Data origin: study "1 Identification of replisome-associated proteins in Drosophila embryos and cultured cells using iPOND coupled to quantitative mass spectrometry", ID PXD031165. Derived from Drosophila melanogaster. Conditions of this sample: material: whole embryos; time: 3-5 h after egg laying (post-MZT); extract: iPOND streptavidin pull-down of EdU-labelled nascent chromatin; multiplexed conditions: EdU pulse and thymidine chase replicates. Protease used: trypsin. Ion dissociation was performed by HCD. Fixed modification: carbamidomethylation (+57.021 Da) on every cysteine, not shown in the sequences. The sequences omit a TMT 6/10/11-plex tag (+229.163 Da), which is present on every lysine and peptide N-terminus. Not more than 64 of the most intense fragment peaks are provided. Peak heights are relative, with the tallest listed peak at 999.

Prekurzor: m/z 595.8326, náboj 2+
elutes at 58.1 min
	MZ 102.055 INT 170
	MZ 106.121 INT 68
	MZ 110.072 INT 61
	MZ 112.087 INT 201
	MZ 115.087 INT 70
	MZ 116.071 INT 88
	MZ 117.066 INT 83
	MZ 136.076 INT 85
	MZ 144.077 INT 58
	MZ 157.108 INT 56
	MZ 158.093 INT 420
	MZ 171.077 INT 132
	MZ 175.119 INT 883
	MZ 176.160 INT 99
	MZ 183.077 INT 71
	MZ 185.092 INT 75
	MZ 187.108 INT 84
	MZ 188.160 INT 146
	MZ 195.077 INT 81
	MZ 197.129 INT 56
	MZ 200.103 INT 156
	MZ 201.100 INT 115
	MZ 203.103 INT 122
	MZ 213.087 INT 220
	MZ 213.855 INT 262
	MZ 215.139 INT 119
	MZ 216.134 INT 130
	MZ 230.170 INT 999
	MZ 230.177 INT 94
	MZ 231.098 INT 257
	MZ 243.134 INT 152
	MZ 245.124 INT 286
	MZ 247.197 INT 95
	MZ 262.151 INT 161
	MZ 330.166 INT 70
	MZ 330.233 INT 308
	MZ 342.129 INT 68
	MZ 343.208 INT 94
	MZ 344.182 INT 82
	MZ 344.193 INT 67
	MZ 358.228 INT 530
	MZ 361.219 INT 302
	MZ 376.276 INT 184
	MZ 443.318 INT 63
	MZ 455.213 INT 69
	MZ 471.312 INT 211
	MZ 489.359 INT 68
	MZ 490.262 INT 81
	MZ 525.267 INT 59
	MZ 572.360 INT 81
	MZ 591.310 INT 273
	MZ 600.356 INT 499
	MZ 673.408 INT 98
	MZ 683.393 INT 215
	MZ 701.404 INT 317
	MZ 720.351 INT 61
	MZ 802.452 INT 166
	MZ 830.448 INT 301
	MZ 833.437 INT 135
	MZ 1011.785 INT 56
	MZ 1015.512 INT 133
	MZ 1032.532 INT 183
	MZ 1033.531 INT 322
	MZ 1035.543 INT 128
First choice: QLETEVSR 0.99
PTMs: only the fixed ones; Molecular formula: C47[13C]4H88N13[15N]O18; Error: +0.1 ppm; Bond coverage: 7 of 7; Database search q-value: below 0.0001; Measured neutral mass: 1189.651 Da; Order taken from the database: none
Fragment matches: 175.119 y1; 262.151 y2; 361.219 y3; 490.262 y4; 591.310 y5; 720.351 y6; 833.437 y7; 358.228 b1; 471.312 b2; 600.356 b3; 701.404 b4; 830.448 b5; 157.108 y1-H2O; 158.093 y1-NH3; 245.124 y2-NH3; 343.208 y3-H2O; 344.193 y3-NH3; 683.393 b4-H2O; 330.233 a1; 443.318 a2; 572.360 a3; 673.408 a4; 802.452 a5; 187.108 int(VS); 203.103 int(ET-CO); 213.087 int(ET-H2O); 215.139 int(LE-CO); 231.098 int(ET); 243.134 int(LE); 330.166 int(TEV); 344.182 int(LET); 102.055 E immonium; 112.087 R-NH3 immonium; 230.170 cleaved tag